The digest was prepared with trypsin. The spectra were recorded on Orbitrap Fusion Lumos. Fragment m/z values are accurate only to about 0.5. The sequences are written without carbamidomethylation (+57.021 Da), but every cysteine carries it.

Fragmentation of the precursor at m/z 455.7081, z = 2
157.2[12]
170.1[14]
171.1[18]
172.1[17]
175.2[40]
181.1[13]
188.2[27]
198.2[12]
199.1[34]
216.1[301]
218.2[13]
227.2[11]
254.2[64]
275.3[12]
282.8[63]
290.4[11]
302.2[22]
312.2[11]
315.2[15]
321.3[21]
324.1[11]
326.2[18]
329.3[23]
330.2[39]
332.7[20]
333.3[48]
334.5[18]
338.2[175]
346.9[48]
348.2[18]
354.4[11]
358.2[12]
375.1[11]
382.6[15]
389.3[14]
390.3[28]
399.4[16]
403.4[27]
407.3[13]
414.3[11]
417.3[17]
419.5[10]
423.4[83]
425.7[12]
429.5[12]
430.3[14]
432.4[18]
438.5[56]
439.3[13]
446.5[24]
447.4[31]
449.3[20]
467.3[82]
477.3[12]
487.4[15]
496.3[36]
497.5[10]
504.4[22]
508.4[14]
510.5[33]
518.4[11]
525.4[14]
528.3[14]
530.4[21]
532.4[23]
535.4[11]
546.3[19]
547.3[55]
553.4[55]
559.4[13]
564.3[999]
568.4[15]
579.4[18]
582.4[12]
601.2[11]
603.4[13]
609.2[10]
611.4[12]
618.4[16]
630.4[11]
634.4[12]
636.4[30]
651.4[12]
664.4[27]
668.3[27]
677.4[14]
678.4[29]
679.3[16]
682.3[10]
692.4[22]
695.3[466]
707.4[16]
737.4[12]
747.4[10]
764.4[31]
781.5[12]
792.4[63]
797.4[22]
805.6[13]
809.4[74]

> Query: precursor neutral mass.
With 1.00728 as the proton mass, (m/z − 1.00728) × 2 = 909.402 Da.

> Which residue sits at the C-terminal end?
It is arginine (R).

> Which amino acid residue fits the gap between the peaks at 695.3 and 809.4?
A residue mass of 114.0, that of asparagine (N), matches the observed gap of 114.1.

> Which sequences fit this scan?
1) TNMPEYR, probability 99%

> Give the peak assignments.
175.2 is y1+, 338.2 is y2+, 467.3 is y3+, 564.3 is y4+, 695.3 is y5+, 809.4 is y6+, 216.1 is b2+, 449.3 is y3-H2O+, 547.3 is y4-NH3+, 792.4 is y6-NH3+, 199.1 is b2-NH3+, 330.2 is b3-NH3+, 188.2 is a2+

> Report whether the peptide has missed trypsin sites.
Zero.

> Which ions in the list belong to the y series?
y1, y2, y3, y4, y5 and y6.